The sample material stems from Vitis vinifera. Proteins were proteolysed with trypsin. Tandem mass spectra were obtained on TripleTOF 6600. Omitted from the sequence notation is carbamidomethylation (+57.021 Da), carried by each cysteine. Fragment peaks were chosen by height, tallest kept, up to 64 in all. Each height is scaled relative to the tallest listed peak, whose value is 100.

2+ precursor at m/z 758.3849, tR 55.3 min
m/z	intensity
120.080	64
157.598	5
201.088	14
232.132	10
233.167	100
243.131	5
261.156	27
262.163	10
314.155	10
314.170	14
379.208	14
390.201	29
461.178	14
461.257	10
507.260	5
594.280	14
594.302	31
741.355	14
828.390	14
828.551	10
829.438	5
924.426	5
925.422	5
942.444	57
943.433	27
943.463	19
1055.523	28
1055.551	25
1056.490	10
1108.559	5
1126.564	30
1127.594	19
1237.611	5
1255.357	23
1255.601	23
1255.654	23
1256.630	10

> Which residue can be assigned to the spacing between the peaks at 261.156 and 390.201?
The gap is 129.045, which matches glutamate (E), residue mass 129.043.

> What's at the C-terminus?
Arginine (R)

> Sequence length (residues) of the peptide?
A total of 13 residues.

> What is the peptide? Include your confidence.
{"FLEALNSFSQFGR": "firm"}

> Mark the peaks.
F immonium = 120.080 | int(EA) = 201.088 | y2 = 232.132 | a2 = 233.167 | int(LE) = 243.131 | b2 = 261.156 | b2 iso1 = 262.163 | int(LEA) = 314.170 | y3 = 379.208 | b3 = 390.201 | b4 = 461.257 | y4 = 507.260 | y5 = 594.302 | y6 = 741.355 | y7 = 828.390 | y8-18 = 924.426 | y8-17 = 925.422 | y8 = 942.444 | y8 iso1 = 943.433 | y9 = 1055.523 | y10-18 = 1108.559 | y10 = 1126.564 | y11-18 = 1237.611 | y11 = 1255.601